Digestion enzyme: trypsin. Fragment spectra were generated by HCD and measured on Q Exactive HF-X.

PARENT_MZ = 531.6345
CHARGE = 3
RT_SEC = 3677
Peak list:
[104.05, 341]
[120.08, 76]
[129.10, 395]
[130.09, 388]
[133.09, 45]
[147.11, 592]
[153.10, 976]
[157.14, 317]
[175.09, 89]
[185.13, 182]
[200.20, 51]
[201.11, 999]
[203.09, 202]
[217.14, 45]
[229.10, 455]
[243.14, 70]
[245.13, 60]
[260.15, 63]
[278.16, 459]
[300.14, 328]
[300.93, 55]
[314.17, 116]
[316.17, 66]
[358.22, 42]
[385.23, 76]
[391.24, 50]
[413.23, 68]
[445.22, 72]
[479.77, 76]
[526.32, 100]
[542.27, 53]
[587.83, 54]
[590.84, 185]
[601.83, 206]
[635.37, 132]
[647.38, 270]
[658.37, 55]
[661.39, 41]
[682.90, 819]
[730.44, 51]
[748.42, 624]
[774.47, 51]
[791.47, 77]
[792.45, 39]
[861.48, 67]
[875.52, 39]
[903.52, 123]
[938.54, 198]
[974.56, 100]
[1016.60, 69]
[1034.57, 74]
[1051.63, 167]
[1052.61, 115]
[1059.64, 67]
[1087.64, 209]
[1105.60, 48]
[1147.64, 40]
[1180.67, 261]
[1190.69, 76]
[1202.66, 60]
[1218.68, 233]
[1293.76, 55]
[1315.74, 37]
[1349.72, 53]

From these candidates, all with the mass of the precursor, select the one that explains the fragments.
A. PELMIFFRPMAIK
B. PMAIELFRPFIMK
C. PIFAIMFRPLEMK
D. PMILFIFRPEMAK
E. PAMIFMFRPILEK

PMAIELFRPFIMK, candidate B. Ion types: b and y; matched: 4 for A, 23 for B, 6 for C, 4 for D and 8 for E.

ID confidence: firm, 99%
Assigned peaks: 104.05 = immonium M, 120.08 = immonium F, 129.10 = y1-18, 130.09 = y1-17, 147.11 = y1, 157.14 = internal AI-28, 175.09 = internal MA-28, 185.13 = internal AI, 201.11 = a2, 203.09 = internal MA, 217.14 = internal PF-28, 229.10 = b2, 243.14 = internal IE, 245.13 = internal PF, 260.15 = y2-18, 278.16 = y2, 300.14 = b3, 314.17 = internal AIE, 316.17 = internal MAI, 358.22 = internal PFI, 385.23 = a4, 391.24 = y3, 413.23 = b4, 445.22 = internal MAIE, 479.77 = b8^2, 526.32 = y8^2, 542.27 = b5, 590.84 = y9^2, 601.83 = b10^2, 635.37 = y5, 647.38 = y10^2, 658.37 = b11^2, 682.90 = y11^2, 748.42 = y12^2, 791.47 = y6, 938.54 = y7, 1051.63 = y8, 1180.67 = y9, 1202.66 = b10, 1293.76 = y10, 1315.74 = b11